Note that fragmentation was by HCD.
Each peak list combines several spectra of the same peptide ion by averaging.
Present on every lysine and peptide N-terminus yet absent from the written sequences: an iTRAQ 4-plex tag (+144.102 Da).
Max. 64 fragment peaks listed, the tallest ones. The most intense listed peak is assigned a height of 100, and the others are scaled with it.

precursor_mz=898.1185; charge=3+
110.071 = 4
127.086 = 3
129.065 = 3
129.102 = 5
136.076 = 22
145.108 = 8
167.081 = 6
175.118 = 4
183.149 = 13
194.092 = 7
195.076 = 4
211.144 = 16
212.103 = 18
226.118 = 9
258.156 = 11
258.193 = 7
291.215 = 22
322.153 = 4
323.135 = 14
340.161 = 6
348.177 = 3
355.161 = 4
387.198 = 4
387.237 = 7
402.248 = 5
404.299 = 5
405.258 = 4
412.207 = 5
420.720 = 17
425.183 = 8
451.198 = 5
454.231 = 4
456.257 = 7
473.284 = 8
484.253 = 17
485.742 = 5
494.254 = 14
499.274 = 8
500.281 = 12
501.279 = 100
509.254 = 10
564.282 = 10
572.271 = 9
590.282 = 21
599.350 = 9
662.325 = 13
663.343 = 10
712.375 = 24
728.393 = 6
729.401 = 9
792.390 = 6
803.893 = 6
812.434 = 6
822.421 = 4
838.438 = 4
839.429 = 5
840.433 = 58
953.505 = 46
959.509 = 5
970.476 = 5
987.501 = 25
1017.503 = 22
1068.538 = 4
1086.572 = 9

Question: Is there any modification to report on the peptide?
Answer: Yes, modified as follows: oxidation on M20.

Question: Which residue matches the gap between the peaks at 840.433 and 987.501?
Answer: Here the gap is 147.068, a match for phenylalanine (F) with its residue mass of 147.068.

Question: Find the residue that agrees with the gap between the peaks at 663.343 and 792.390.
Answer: Between the peaks lies a gap of 129.047, matching glutamate (E), for which the residue mass is 129.043.

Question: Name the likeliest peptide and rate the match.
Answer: IENPNQFVPLYTDPQEVLEM(+15.99)R
Posterior probability: 99%

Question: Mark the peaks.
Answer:
| m/z | ion |
|---|---|
| 501.28 | b3 |
| 840.43 | b6 |
| 953.51 | y8-CH4SO |
| 987.50 | b7 |
| 712.38 | b5 |
| 1017.50 | y8 |
| 136.08 | Y immonium |
| 590.28 | PLYTD internal |
| 212.10 | NP internal |
| 484.25 | b3-NH3 |
| 211.14 | PL internal |
| 183.15 | PL-CO internal |
| 500.28 | y4-CH4SO |
| 258.16 | y2-CH4SO |
| 564.28 | y4 |
| 509.25 | y8++ |
| 663.34 | y5 |
| 1086.57 | b8 |
| 226.12 | PQ internal |
| 599.35 | y5-CH4SO |
| 145.11 | whole tag |
| 473.28 | a3 |
| 387.24 | b2 |
| 258.19 | b1 |
| 792.39 | y6 |
| 803.89 | y13++ |
| 728.39 | y6-CH4SO |
| 812.43 | a6 |
| 340.16 | PNQ internal |
| 451.20 | y3 |
| 959.51 | a7 |
| 970.48 | b7-NH3 |
| 175.12 | y1 |
| 322.15 | y2 |
| 387.20 | y3-CH4SO |
| 1068.54 | y9-CH4SO |
| 822.42 | b6-H2O |
| 454.23 | PQEV internal |
| 355.16 | PQE internal |

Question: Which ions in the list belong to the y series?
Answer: y1, y2, y3, y4, y5, y6, y8 and y13.

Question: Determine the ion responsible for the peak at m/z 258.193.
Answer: m/z 258.193 is identified as b1, representing the first residue (I), charge 1+.

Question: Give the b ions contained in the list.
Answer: b1, b2, b3, b5, b6, b7 and b8.